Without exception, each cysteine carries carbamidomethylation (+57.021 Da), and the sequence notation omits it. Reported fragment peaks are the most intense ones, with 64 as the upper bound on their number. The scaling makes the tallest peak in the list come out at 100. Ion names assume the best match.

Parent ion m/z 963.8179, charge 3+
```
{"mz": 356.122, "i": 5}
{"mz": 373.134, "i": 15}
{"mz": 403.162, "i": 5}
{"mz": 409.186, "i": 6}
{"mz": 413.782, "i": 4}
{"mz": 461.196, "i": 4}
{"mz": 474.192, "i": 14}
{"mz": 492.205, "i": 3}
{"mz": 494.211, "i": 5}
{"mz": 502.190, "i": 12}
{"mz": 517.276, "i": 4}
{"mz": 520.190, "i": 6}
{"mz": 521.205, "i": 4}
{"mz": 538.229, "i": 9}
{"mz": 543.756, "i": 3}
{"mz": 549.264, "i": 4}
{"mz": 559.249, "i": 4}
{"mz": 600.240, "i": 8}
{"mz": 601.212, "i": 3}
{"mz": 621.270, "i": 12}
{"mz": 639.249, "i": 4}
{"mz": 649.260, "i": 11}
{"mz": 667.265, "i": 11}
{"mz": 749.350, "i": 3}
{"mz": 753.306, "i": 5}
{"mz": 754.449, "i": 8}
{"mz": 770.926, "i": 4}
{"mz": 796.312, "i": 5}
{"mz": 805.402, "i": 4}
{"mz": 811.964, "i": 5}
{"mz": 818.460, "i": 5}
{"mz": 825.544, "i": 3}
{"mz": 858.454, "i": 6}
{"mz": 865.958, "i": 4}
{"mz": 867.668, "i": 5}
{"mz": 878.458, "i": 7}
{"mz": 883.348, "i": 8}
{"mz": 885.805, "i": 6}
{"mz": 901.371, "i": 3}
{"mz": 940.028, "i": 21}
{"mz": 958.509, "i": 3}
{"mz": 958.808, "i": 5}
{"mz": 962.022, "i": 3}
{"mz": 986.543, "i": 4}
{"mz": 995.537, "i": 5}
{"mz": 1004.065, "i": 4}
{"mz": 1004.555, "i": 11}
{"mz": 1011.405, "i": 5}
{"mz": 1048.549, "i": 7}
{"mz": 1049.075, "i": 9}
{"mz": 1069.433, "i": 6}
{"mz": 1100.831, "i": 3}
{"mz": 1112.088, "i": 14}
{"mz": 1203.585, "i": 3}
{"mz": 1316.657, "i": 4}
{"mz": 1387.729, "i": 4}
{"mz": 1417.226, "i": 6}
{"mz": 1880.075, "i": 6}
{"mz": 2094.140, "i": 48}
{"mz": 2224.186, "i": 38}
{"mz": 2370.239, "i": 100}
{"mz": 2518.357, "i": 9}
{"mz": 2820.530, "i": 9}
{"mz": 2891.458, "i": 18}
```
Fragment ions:
825.544	y7
940.028	y17 2+
1004.065	y18 2+ +Q
2094.140	y19 +S
1112.088	y20 2+ +E
2370.239	y21 +F
373.134	b3 +EEN
667.265	b5 +FF
796.312	b6 +E
883.348	b7 +S
1011.405	b8 +Q
995.537	y18-NH3 2+
502.190	b4-H2O
649.260	b5-H2O
409.186	int. NFF
492.205	int. FESQ
538.229	int. ENFF
Peptide: EENFFESQGSIDALCSHLLQLKPVK - 90%
Modifications: only the fixed ones
Precursor mass error: -2.1 ppm
Matched intensity: 48%
From protein: Damage-control phosphatase ARMT1 (Armt1, A6H630)
Location: 145-169

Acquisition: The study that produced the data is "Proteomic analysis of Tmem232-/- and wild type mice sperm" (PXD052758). The sample analysed here came from Mus musculus. Enzyme used for proteolysis: trypsin. The instrument used was timsTOF Pro. The peak lists were processed by MaxQuant, which moves fragments of known charge to their 1+ m/z.